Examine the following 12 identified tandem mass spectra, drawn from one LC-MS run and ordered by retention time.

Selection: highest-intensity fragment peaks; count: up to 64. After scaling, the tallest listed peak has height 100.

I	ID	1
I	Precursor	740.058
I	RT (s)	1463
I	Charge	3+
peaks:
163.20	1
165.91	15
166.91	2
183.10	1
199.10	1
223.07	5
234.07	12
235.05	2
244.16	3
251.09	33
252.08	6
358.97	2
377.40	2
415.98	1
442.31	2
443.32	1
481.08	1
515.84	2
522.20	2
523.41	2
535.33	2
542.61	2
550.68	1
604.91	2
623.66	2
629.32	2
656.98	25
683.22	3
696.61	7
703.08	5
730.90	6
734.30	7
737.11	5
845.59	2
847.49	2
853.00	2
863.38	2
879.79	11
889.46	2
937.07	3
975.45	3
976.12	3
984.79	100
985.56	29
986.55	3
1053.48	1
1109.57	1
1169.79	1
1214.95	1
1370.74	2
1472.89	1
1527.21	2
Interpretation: IHPLSQATGGSSNIRQEPTPK
Assignment confidence: confident
Molecular formula: C94H156N30O32
Protein's organism: Mus musculus
Observed mass: 2217.152 Da
Ion assignments: {"b_3-H2O++": 165.91, "a_2": 223.07, "b_2-NH3 or y_6+++": 234.07, "y_2": 244.16, "b_2": 251.09, "y_19+++": 656.98, "precursor-H2O+++": 734.30, "y_17++": 879.79, "y_19-H2O++": 975.45, "y_19++": 984.79, "y_13": 1370.74}

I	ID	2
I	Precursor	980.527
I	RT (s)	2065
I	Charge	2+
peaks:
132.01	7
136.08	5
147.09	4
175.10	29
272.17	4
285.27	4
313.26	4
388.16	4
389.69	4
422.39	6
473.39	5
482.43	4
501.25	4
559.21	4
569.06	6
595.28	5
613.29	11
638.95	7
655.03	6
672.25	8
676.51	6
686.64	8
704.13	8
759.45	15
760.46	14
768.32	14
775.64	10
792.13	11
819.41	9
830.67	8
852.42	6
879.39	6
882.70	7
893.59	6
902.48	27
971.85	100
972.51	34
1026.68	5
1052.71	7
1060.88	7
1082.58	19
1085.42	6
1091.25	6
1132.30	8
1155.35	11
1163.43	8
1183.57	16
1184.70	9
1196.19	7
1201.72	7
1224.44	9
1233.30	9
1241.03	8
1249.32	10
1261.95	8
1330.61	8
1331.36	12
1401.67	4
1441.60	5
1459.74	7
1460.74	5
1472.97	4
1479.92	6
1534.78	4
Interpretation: RNFILDQTNVSAAAQRR
Assignment confidence: fairly confident
Molecular formula: C82H138N30O26
Protein's organism: Mus musculus
Observed mass: 1959.039 Da
Ion assignments: {"y_1": 175.10, "y_2-H2O": 313.26, "y_6": 672.25, "y_7 or b_6": 759.45, "y_16++": 902.48, "precursor-H2O++": 971.85, "y_9": 972.51, "b_10-H2O or y_11-H2O": 1183.57}

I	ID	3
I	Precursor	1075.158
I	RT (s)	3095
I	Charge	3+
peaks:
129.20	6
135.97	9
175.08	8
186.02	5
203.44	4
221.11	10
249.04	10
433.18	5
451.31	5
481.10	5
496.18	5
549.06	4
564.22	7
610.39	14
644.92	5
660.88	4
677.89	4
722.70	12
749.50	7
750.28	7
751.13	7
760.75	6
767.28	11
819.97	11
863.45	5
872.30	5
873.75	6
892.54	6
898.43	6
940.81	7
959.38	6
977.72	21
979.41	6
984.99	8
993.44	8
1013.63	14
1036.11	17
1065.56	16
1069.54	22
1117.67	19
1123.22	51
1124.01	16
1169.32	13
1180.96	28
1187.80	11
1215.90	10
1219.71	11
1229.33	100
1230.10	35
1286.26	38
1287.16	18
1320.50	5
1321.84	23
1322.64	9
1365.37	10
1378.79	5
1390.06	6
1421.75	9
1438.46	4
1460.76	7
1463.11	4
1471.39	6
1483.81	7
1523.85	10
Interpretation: TFSDMANPDPDGSQNSLQVASTATSSGEPRR
Assignment confidence: fairly confident
Molecular formula: C130H207N41O53S
Protein's organism: Mus musculus
Observed mass: 3222.452 Da
Ion assignments: {"y_1": 175.08, "a_2": 221.11, "b_2": 249.04, "b_4-H2O": 433.18, "b_4": 451.31, "b_5-H2O": 564.22, "y_12++": 610.39, "b_7-NH3": 750.28, "b_7": 767.28, "y_24+++": 819.97, "b_9": 979.41, "y_21-H2O++": 1065.56, "precursor-H2O+++": 1069.54, "y_22++": 1123.22, "y_23++": 1180.96, "y_12": 1219.71, "y_24++": 1229.33, "y_25++": 1286.26, "y_26++": 1321.84}

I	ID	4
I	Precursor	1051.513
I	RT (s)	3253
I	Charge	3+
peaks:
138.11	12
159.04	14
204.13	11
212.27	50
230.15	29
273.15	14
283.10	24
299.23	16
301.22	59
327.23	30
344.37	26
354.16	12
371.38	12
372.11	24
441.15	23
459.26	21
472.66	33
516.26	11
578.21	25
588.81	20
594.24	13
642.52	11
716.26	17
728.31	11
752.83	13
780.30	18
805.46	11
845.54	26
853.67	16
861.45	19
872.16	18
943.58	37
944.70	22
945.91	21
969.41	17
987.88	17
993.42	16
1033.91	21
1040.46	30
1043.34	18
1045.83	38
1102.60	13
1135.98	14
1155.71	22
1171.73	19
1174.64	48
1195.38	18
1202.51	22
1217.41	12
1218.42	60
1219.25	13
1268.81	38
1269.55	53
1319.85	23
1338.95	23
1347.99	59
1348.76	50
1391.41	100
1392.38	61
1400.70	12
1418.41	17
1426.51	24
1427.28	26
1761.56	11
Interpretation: ASAAASGTTSSSNTVVAGQDSFPDPEESKILK
Assignment confidence: fairly confident
Molecular formula: C132H214N36O53
Protein's organism: Mus musculus
Observed mass: 3151.517 Da
Ion assignments: {"b_2": 159.04, "b_3": 230.15, "a_4": 273.15, "b_4-H2O": 283.10, "b_4": 301.22, "b_5-H2O": 354.16, "b_5": 372.11, "b_6-H2O": 441.15, "b_6": 459.26, "y_8++": 472.66, "b_7": 516.26, "b_10": 805.46, "y_15++": 845.54, "y_16-H2O++": 872.16, "y_8": 943.58, "y_8 isotope": 944.70, "precursor-H2O+++": 1045.83, "y_10": 1155.71, "y_22++": 1174.64, "y_23++ or b_26++": 1218.42, "y_24++": 1268.81, "y_26++": 1347.99, "y_27++": 1391.41}

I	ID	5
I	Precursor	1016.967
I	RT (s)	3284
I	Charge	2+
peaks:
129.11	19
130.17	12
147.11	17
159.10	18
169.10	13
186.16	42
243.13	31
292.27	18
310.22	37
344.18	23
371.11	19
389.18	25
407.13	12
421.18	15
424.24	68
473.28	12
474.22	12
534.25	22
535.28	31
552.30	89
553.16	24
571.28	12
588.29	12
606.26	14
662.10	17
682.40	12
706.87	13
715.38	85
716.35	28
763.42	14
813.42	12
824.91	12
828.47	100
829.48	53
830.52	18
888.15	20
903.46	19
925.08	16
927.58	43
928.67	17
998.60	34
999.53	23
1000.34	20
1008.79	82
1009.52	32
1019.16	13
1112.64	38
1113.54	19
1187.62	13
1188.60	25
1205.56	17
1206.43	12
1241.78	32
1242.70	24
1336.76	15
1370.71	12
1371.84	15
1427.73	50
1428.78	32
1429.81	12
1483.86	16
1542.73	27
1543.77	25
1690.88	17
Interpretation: GQGTFDGEENAVLYQNYK
Assignment confidence: confident
Molecular formula: C89H129N23O32
Protein's organism: Mus musculus
Observed mass: 2031.919 Da
Ion assignments: {"y_1-H2O": 129.11, "y_1": 147.11, "b_2-NH3": 169.10, "b_2": 186.16, "b_3": 243.13, "y_2-H2O": 292.27, "y_2": 310.22, "b_4": 344.18, "y_3": 424.24, "b_5-H2O": 473.28, "b_5-NH3": 474.22, "y_4-H2O": 534.25, "y_4-NH3": 535.28, "y_4": 552.30, "y_4 isotope": 553.16, "b_6-H2O": 588.29, "b_6": 606.26, "y_5": 715.38, "y_5 isotope": 716.35, "y_6": 828.47, "y_6 isotope": 829.48, "b_9-H2O": 903.46, "y_7": 927.58, "y_7 isotope": 928.67, "y_8": 998.60, "y_8 isotope": 999.53, "y_9": 1112.64, "y_9 isotope": 1113.54, "b_12-H2O": 1187.62, "b_12-NH3": 1188.60, "b_12": 1205.56, "b_12 isotope": 1206.43, "y_10": 1241.78, "y_10 isotope": 1242.70, "y_11": 1370.71, "y_12": 1427.73, "y_12 isotope": 1428.78, "y_13": 1542.73, "y_13 isotope": 1543.77}

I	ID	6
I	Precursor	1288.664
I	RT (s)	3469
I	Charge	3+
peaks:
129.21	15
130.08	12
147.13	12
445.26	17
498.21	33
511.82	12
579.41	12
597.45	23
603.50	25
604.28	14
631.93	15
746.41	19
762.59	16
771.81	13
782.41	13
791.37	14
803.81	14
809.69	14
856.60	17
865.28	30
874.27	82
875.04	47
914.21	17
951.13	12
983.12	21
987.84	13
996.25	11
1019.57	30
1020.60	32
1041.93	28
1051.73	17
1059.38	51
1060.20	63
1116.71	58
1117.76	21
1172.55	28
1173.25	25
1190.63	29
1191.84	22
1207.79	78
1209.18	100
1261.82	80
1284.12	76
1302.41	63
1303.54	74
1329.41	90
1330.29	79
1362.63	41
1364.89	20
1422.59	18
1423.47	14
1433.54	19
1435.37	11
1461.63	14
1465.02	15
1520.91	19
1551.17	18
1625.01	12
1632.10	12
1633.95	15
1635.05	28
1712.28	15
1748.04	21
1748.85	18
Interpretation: ILRDVHTALSTPGSGQLPGTNDLASTPGSGSSSVSAGLQK
Assignment confidence: fairly confident
Molecular formula: C162H271N49O60
Protein's organism: Mus musculus
Observed mass: 3862.970 Da
Ion assignments: {"y_1-H2O": 129.21, "y_1": 147.13, "y_4": 445.26, "b_4 or y_5-H2O": 498.21, "b_5-H2O": 579.41, "b_5": 597.45, "y_6": 603.50, "b_23+++": 782.41, "b_17++": 874.27, "b_19++": 951.13, "b_9": 1019.57, "y_11": 1020.60, "b_23++": 1172.55, "b_11-NH3": 1190.63, "b_11": 1207.79, "y_14": 1261.82, "b_26++": 1302.41, "y_29++": 1329.41, "y_15": 1362.63, "y_17": 1520.91, "y_18 or b_16": 1633.95}

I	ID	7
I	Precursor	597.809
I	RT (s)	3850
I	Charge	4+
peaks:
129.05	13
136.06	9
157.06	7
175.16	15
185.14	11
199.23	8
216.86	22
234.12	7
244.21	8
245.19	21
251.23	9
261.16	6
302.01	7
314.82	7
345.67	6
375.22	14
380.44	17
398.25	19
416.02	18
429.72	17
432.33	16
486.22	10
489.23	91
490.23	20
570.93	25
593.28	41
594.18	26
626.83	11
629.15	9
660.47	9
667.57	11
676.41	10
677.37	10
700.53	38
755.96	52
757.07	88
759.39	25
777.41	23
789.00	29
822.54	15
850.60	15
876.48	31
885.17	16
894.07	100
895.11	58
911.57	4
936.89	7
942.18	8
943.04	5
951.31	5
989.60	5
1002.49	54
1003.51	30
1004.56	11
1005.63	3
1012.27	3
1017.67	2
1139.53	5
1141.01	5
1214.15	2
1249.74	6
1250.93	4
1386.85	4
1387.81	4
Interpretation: SRVYSPSVLFLHPDMGIGGAER
Assignment confidence: confident
Molecular formula: C106H166N30O31S
Protein's organism: Mus musculus
Observed mass: 2387.207 Da
Ion assignments: {"imm. Y": 136.06, "y_1-H2O": 157.06, "y_1": 175.16, "y_4++": 216.86, "b_2": 244.21, "y_5++": 245.19, "b_6++": 345.67, "y_3": 375.22, "y_4": 432.33, "y_5": 489.23, "y_5 isotope": 490.23, "b_5": 593.28, "y_12++": 626.83, "y_13++": 700.53, "y_14++": 757.07, "b_7-H2O": 759.39, "b_7": 777.41, "b_8": 876.48, "b_16-H2O++": 885.17, "b_16++": 894.07, "b_9": 989.60, "y_10": 1002.49, "y_10 isotope": 1003.51, "y_11": 1139.53, "b_11": 1249.74, "b_11 isotope": 1250.93, "b_12": 1386.85, "b_12 isotope": 1387.81}

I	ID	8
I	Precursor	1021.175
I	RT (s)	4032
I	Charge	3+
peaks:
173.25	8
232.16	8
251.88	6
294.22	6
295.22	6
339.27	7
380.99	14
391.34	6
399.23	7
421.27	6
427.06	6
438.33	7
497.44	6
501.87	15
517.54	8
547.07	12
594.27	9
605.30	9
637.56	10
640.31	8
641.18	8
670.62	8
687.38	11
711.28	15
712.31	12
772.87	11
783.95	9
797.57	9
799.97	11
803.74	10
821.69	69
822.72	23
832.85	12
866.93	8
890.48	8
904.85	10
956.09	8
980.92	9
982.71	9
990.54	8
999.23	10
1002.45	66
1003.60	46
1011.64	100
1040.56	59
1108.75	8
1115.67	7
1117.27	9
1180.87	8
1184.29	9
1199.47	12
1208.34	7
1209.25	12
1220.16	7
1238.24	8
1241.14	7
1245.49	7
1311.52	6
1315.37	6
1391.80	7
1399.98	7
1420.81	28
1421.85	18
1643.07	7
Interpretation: VNRLLDSLEPPGEPGPSTSIPENDTVDGR
Assignment confidence: fairly confident
Molecular formula: C129H209N37O49
Protein's organism: Mus musculus
Observed mass: 3060.503 Da
Ion assignments: {"y_2": 232.16, "y_9++": 501.87, "y_5": 547.07, "b_6 or b_13++": 711.28, "y_15++": 772.87, "y_16++": 821.69, "y_9": 1002.45, "y_9 isotope": 1003.60, "y_20++": 1011.64, "b_9": 1040.56, "y_10": 1115.67, "b_13": 1420.81, "b_13 isotope": 1421.85}

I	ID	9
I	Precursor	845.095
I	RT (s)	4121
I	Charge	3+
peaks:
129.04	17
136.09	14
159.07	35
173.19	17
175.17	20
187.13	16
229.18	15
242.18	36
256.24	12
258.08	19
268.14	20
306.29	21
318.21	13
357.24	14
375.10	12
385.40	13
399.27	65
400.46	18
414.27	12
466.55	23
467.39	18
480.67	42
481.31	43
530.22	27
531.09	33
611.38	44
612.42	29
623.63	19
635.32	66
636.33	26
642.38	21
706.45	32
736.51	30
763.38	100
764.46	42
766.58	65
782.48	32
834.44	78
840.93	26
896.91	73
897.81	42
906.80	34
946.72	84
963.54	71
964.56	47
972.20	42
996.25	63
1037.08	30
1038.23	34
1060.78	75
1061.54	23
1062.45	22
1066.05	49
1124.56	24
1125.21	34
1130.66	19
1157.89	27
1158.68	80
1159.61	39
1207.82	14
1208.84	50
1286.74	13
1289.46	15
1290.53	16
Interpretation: ATLQEVVGLRSDMAVEAGAPYAER
Assignment confidence: confident
Molecular formula: C108H177N31O37S
Protein's organism: Mus musculus
Observed mass: 2532.263 Da
Ion assignments: {"imm. Y": 136.09, "b_2": 173.19, "y_1": 175.17, "a_3": 258.08, "b_3-H2O": 268.14, "y_5++": 318.21, "y_3-H2O": 357.24, "y_3": 375.10, "b_4": 414.27, "y_5": 635.32, "y_5 isotope": 636.33, "b_6": 642.38, "y_6": 706.45, "b_14++": 736.51, "y_7": 763.38, "y_7 isotope": 764.46, "y_8": 834.44, "y_17++": 896.91, "y_18++": 946.72, "y_9": 963.54, "y_9 isotope": 964.56, "y_19++": 996.25, "y_20++": 1060.78, "y_21++": 1124.56}

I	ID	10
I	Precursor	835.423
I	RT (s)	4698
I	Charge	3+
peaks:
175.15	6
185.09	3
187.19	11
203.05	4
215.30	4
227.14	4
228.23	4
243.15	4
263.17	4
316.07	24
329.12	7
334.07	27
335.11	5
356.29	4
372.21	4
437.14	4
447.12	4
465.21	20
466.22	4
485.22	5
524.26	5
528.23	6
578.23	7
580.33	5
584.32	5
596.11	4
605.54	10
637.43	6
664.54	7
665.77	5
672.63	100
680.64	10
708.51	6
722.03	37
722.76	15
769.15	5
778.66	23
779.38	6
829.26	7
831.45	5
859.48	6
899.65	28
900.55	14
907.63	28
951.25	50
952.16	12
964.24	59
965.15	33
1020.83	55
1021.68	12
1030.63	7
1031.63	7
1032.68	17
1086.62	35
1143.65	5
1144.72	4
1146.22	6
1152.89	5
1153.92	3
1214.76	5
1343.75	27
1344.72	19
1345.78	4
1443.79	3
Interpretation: DSMMIEELLVPSKEQHLTFTR
Assignment confidence: confident
Molecular formula: C109H178N28O35S2
Protein's organism: Mus musculus
Observed mass: 2503.247 Da
Ion assignments: {"b_2-H2O": 185.09, "b_2": 203.05, "b_3-H2O": 316.07, "b_3": 334.07, "b_4-H2O": 447.12, "b_4": 465.21, "b_4 isotope": 466.22, "y_4": 524.26, "b_5": 578.23, "y_9++": 580.33, "y_5": 637.43, "y_11++": 672.63, "y_12++": 722.03, "y_13++": 778.66, "y_15++": 899.65, "y_16++": 964.24, "y_17++": 1020.83, "y_8": 1031.63, "b_18-H2O++": 1032.68, "y_11": 1343.75, "y_11 isotope": 1344.72}

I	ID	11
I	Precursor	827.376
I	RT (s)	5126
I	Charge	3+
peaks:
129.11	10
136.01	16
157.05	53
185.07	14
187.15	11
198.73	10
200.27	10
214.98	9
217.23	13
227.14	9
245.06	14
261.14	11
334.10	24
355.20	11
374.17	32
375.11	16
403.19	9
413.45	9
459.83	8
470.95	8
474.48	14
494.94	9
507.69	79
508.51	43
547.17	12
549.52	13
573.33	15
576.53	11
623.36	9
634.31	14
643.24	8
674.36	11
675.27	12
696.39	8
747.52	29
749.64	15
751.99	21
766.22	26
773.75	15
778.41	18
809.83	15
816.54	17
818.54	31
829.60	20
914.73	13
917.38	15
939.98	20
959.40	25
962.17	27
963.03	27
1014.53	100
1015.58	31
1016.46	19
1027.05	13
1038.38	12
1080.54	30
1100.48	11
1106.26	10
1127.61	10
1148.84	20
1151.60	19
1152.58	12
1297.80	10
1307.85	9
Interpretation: AIPFEPYISMDAMPGMQDMHAK
Assignment confidence: fairly confident
Molecular formula: C109H166N26O32S4
Protein's organism: Mus musculus
Observed mass: 2479.106 Da
Ion assignments: {"y_1-H2O": 129.11, "imm. Y": 136.01, "a_2": 157.05, "b_2": 185.07, "y_3": 355.20, "y_9++": 507.69, "y_10++": 573.33, "y_20+++ or y_14-H2O++": 766.22, "b_7": 818.54, "y_8": 917.38, "y_17++": 962.17, "y_9": 1014.53, "y_9 isotope": 1015.58, "y_20++": 1148.84}

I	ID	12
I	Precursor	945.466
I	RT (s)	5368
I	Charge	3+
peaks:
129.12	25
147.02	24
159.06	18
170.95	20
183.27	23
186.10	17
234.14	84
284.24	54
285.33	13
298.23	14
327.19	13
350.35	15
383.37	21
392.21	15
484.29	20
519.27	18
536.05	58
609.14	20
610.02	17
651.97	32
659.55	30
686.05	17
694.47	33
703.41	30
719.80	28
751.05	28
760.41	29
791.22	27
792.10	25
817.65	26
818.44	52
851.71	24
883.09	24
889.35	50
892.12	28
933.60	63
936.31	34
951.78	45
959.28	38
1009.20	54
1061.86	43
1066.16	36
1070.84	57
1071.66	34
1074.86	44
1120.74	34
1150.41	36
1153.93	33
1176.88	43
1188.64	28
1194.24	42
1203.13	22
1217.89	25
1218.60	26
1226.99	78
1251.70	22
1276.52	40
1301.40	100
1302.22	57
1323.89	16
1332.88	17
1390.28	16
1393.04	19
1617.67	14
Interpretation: GLIVTFDADRDEDAVFHDISVAVDSK
Assignment confidence: confident
Molecular formula: C124H192N32O44
Protein's organism: Mus musculus
Observed mass: 2833.376 Da
Ion assignments: {"y_1-H2O": 129.12, "y_1": 147.02, "b_2": 170.95, "y_2": 234.14, "b_3": 284.24, "b_4": 383.37, "b_5": 484.29, "y_5": 519.27, "y_13++": 694.47, "b_14-H2O++": 751.05, "b_8": 817.65, "y_8": 818.44, "b_16++": 883.09, "y_9": 933.60, "b_17++": 951.78, "b_18++": 1009.20, "y_10": 1070.84, "y_10 isotope": 1071.66, "b_22++": 1194.24, "y_11 or y_22-H2O++": 1217.89, "y_22++": 1226.99, "y_23++": 1276.52, "b_24++": 1301.40, "y_24-H2O++": 1323.89, "y_24++": 1332.88, "b_15": 1617.67}

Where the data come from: The sample material stems from Mus musculus. The study maps proteins that bind the glutamate receptor delta-1 (GluD1) at developing synapses, to explain how it organises inhibitory synapses. GluD1 was immunoprecipitated from synaptic membrane fractions of postnatal day 15 mouse brains in three independent replicates, each compared with a control pull-down using total rabbit IgG. Sample details: strain: Swiss; material: brain synaptic membrane fraction; time: postnatal day 15; extract: immunoprecipitation, on-bead tryptic digest. Enzymatic digestion was performed using trypsin. Acquired on Orbitrap Fusion Lumos with HCD. Fragments were measured at unit resolution, so match them within 0.5 m/z.